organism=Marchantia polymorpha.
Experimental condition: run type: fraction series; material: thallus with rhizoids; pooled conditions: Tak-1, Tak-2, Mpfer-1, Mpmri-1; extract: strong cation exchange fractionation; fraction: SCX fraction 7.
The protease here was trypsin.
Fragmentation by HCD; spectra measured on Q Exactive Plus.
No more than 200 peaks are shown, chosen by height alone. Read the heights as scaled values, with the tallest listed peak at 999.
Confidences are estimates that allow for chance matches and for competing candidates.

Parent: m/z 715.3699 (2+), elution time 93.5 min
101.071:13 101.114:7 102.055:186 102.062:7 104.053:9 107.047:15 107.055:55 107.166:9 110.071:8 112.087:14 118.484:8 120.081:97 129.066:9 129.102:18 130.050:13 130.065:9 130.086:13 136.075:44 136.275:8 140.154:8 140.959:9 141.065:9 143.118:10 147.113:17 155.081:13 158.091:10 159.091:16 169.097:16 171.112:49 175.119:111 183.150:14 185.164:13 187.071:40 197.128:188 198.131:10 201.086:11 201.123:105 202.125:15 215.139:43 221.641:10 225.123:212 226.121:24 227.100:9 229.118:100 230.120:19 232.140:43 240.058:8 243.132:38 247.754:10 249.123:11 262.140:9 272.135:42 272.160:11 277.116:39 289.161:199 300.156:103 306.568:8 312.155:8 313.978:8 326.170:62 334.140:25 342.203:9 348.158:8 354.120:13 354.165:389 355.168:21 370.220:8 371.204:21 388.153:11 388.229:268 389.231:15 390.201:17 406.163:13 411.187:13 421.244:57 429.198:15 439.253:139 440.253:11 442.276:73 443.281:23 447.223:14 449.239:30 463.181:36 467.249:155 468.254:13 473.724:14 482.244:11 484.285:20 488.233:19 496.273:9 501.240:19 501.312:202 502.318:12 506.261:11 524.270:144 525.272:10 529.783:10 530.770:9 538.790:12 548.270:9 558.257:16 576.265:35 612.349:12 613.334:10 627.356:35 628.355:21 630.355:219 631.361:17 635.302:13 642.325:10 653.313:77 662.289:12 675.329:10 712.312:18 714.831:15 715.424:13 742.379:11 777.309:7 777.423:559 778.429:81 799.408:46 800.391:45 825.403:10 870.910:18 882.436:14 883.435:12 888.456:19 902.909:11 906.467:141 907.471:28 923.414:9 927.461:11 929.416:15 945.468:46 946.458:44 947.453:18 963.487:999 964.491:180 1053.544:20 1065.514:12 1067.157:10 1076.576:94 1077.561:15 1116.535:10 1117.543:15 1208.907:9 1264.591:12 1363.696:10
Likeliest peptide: [Gln->pyro-Glu]-QLEIGEFEIVNR
Match probability: 0.99
Modifications: cyclisation to pyroglutamate on the N-terminus; Mass error: +0.2 ppm; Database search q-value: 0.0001; Protein match: Peptidase M1 leukotriene A4 hydrolase/aminopeptidase C-terminal domain-containing protein (AXG93_3102s1340, A0A176W8A8); Position in protein: 268-279
Ion assignments: 175.119 = y1, 289.161 = y2, 388.229 = y3, 501.312 = y4, 630.355 = y5, 777.423 = y6, 906.467 = y7, 963.487 = y8, 482.244 = y8++, 1076.576 = y9, 538.790 = y9++, 225.123 = b2, 354.165 = b3, 467.249 = b4, 524.270 = b5, 653.313 = b6, 929.416 = b8, 158.091 = y1-NH3, 272.135 = y2-NH3, 370.220 = y3-H2O, 371.204 = y3-NH3, 484.285 = y4-NH3, 612.349 = y5-H2O, 613.334 = y5-NH3, 888.456 = y7-H2O, 945.468 = y8-H2O, 946.458 = y8-NH3, 529.783 = y9-H2O++, 449.239 = b4-H2O, 506.261 = b5-H2O, 635.302 = b6-H2O, 197.128 = a2, 326.170 = a3, 439.253 = a4, 496.273 = a5, 143.118 = int IG-CO, 171.112 = int IG, 187.071 = int GE, 215.139 = int LE-CO, 243.132 = int LE, 249.123 = int EF-CO, 277.116 = int EF, 300.156 = int EIG, 334.140 = int GEF, 342.203 = int EIV, 388.153 = int EFE-H2O, 390.201 = int FEI, 406.163 = int EFE, 429.198 = int EIGE, 447.223 = int IGEF, 463.181 = int GEFE, 101.071 = imm. Q, 102.055 = imm. E, 112.087 = imm. R-NH3, 120.081 = imm. F, 198.131 = a2 isotope, 355.168 = b3 isotope, 389.231 = y3 isotope, 440.253 = a4 isotope, 468.254 = b4 isotope, 502.318 = y4 isotope, 525.272 = b5 isotope, 631.361 = y5 isotope, 778.429 = y6 isotope, 907.471 = y7 isotope, 947.453 = y8-NH3 isotope, 964.491 = y8 isotope